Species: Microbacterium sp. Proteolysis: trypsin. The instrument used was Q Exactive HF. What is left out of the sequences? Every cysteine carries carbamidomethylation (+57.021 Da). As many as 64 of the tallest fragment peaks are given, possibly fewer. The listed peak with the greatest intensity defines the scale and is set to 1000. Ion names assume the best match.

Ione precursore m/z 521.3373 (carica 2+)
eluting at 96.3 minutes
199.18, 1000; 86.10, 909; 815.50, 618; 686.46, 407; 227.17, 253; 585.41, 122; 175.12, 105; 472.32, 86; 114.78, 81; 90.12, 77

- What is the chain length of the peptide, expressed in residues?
  Length: 9 residues.

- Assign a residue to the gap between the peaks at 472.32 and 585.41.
  A residue mass of 113.08, that of leucine or isoleucine (L/I), matches the observed gap of 113.09.

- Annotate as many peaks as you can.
  175.12 [y1] | 472.32 [y4] | 585.41 [y5] | 686.46 [y6] | 815.50 [y7] | 227.17 [b2] | 199.18 [a2] | 86.10 [L/I immonium]

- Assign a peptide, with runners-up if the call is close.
  LIETLLALR, 99%

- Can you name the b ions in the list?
  b2.